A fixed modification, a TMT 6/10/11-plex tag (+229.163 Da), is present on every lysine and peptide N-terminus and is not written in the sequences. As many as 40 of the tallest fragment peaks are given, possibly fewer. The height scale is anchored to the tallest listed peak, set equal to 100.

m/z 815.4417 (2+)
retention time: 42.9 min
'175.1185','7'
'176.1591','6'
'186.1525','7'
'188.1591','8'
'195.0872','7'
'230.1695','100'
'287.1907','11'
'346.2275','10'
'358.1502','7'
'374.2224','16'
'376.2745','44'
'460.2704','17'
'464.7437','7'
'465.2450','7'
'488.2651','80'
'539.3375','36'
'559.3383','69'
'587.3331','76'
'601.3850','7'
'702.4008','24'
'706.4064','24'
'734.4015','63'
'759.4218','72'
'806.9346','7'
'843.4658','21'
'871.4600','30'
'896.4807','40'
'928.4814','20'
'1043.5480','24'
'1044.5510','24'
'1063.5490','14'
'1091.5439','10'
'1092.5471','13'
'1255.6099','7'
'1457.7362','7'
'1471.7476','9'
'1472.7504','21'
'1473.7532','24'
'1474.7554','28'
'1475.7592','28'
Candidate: GSNVFHGYYK
Assignment confidence: 99%
Runners-up: n/a
Precursor mass error: -1.7 ppm
Explained intensity: 85%
Bond coverage: 9 of 9
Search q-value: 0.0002
Ions assigned: 195.0872 = internal HG, 230.1695 = cleaved tag, 287.1907 = b1, 346.2275 = a2, 358.1502 = internal HGY, 374.2224 = b2, 376.2745 = y1, 460.2704 = a3, 464.7437 = b7^2+, 465.2450 = b7^2+ isotope, 488.2651 = b3, 539.3375 = y2, 559.3383 = a4, 587.3331 = b4, 702.4008 = y3, 706.4064 = a5, 734.4015 = b5, 759.4218 = y4, 806.9346 = p-NH3^2+, 843.4658 = a6, 871.4600 = b6, 896.4807 = y5, 928.4814 = b7, 1043.5480 = y6, 1044.5510 = y6 isotope, 1063.5490 = a8, 1091.5439 = b8, 1092.5471 = b8 isotope

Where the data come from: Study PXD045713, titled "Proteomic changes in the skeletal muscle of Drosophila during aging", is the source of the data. The sample was taken from Drosophila melanogaster. The sample: run type: fraction series; strain: w1118; material: thorax (skeletal muscle), male; mixed conditions: age 1 week and 8 weeks; fraction: 2. The peptides result from digestion with trypsin. Spectra were acquired by HCD fragmentation; the instrument was Orbitrap Fusion.